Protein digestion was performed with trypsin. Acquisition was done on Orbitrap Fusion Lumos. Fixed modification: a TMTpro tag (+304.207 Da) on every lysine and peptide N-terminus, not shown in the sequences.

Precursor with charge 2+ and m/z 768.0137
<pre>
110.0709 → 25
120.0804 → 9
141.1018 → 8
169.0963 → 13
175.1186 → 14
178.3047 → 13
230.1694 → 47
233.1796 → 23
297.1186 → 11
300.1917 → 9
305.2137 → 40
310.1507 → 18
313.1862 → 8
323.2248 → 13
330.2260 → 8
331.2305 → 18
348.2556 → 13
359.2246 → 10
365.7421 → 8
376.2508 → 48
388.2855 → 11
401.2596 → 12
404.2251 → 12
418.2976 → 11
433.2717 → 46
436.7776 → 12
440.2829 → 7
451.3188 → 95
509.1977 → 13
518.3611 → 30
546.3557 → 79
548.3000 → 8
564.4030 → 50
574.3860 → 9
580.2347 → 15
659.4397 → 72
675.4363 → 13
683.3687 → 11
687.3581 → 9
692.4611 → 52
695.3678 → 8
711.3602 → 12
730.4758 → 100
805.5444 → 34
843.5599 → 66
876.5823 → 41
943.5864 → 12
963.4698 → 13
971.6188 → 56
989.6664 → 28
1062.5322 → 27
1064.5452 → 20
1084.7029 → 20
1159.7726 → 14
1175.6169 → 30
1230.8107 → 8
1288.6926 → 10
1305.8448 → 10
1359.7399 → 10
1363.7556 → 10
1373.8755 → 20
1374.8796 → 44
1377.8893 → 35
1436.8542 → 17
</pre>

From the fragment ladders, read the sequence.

Neutral precursor mass: 1534.013 Da, from m/z 768.0137 at charge 2+.

y ladder (C-terminus first), start = water + proton (19.018):
y1 451.3188: +432.3010 = K(+304.21)
y2 564.4030: +113.0842 = L/I
y3 692.4611: +128.0581 = Q
y4 805.5444: +113.0833 = L/I
y5 876.5823: +71.0379 = A
y6 989.6664: +113.0841 = L/I
y8 1159.7726: +170.1062 = a gap (could be A + V, or G + L/I, in either order)
Delta (MH+ - last y): 375.25 = A with the terminal +304.21

b-ion series, N-terminus onward, starting at 1.007 (a proton):
b1 376.2508: +375.2435 = A with the terminal +304.21
b2 433.2717: +57.0209 = G
b3 546.3557: +113.0840 = L/I
b4 659.4397: +113.0840 = L/I
b5 730.4758: +71.0361 = A
b6 843.5599: +113.0841 = L/I
b7 971.6188: +128.0589 = Q
b8 1084.7029: +113.0841 = L/I
From the final b ion to the full peptide (MH+, water subtracted): 432.31 = K(+304.21)

Assigned peptide AGILAIQLK, theoretical mass 1534.010 Da. These steps cannot tell L from I.

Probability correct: 99%
Ion assignments:
730.4758,b5
451.3188,y1
546.3557,b3
659.4397,b4
843.5599,b6
971.6188,b7
692.4611,y3
564.4030,y2
376.2508,b1
433.2717,b2
876.5823,y5
305.2137,cleaved tag
805.5444,y4
518.3611,a3
989.6664,y6
1084.7029,b8
1159.7726,y8
675.4363,y3-NH3
348.2556,a1
313.1862,internal AIQ